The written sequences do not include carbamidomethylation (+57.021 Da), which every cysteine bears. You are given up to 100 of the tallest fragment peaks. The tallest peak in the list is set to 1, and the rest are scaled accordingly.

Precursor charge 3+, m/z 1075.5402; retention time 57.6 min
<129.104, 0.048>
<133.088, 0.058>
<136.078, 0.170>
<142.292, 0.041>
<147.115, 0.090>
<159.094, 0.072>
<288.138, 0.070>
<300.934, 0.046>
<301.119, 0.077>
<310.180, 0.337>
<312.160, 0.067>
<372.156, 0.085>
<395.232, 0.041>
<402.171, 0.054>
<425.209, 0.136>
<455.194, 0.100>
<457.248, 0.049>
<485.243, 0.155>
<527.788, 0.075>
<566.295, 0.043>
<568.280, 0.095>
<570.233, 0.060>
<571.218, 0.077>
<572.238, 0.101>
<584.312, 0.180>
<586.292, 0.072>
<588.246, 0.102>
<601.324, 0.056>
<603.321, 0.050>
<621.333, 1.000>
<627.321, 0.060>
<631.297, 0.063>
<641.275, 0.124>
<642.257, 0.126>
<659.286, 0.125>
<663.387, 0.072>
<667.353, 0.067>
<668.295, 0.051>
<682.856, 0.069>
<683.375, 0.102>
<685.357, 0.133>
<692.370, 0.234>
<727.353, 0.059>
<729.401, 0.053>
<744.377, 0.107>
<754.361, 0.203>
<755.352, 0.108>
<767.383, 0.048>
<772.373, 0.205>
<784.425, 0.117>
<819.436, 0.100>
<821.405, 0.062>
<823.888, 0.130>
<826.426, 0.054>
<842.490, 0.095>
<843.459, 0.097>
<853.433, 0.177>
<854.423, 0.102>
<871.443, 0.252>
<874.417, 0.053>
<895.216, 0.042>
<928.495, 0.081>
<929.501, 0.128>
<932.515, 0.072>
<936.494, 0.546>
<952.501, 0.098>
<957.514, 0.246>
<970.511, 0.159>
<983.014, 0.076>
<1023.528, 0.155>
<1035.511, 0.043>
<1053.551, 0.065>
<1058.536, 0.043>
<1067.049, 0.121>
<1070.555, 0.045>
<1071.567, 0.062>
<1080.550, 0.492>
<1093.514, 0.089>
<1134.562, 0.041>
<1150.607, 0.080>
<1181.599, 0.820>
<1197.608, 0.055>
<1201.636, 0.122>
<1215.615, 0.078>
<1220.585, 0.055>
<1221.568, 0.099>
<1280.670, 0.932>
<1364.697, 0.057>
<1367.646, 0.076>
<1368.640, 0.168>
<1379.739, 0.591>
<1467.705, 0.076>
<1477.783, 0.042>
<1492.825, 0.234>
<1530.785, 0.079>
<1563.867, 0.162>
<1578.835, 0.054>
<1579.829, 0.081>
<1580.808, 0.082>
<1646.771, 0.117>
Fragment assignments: 147.115 [y1 +K], 1093.514 [y9], 1646.771 [y14], 823.888 [y14++], 874.417 [y15++ +T], 1134.562 [y19++], 729.401 [b7], 842.490 [b8 +I], 957.514 [b9 +D], 527.788 [b10++ +P], 1201.636 [b11 +F], 601.324 [b11++], 1364.697 [b12 +Y], 682.856 [b12++], 1477.783 [b13 +L], 1578.835 [b14 +T], 1197.608 [b21++], 129.104 [y1-H2O], 136.078 [Y immonium], 1579.829 [b14 M+1]
Candidates, best first:
#1 RSESGVIIDPFYLTPDNQVFDAEHLM[+15.9949]SK: 90%
Molecular formula: C143H218N36O47S
Calculated mass: 3223.5496 Da
Error: +15.2 ppm
Explained intensity: 13%
Cleavages seen: 11 of 27
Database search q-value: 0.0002
From protein: Inosine-5'-monophosphate dehydrogenase (guaB, A0A1D2KFH5)
Organism: Brochothrix thermosphacta

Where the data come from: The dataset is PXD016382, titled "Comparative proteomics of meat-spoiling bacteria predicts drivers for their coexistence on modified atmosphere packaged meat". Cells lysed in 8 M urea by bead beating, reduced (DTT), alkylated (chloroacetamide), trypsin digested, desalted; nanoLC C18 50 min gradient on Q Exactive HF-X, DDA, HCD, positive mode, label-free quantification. Recorded for this sample: material: bacterial cells; medium: meat simulation medium; time: exponential growth phase. The proteins underwent trypsin digestion. MS instrument: Q Exactive HF-X | fragmentation: HCD.